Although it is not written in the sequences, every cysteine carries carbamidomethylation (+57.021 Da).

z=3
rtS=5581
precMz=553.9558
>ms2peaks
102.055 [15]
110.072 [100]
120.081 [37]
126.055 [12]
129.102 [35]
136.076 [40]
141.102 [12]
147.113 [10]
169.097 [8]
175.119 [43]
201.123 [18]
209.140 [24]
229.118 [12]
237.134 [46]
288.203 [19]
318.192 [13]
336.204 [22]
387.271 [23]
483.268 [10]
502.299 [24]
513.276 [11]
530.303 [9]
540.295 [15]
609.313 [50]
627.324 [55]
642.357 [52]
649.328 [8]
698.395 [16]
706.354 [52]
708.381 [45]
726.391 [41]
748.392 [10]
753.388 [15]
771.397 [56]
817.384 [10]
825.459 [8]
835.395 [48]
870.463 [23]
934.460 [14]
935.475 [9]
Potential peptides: {"HVVFGSVVEGM[+15.9949]DVIR": "99%"}
PTMs: oxidation on M11; Formula: C73H118N20O22S; Precursor mass error: +0.3 ppm; Explained intensity: 85%; Observed mass: 1658.846 Da; Stretches of unproven order: H1-V2
Fragment annotation: imm. E at 102.055 | imm. H at 110.072 | imm. F at 120.081 | y1 at 175.119 | int(VE-CO) at 201.123 | a2 at 209.140 | int(VE) at 229.118 | b2 at 237.134 | y2 at 288.203 | b3-H2O at 318.192 | b3 at 336.204 | y3 at 387.271 | b4 at 483.268 | y4 at 502.299 | b5 at 540.295 | b6-H2O at 609.313 | b6 at 627.324 | y6-CH4SO at 642.357 | y5 at 649.328 | a7 at 698.395 | y6 at 706.354 | b7-H2O at 708.381 | b7 at 726.391 | y14-NH3(2+) at 753.388 | y7-CH4SO at 771.397 | y7-H2O at 817.384 | b8 at 825.459 | y7 at 835.395 | y8-CH4SO at 870.463 | y8 at 934.460

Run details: The sample analysed here came from Aedes aegypti aegypti. Peptides were generated by digestion with trypsin. Measurements were performed with Q Exactive Plus as the instrument.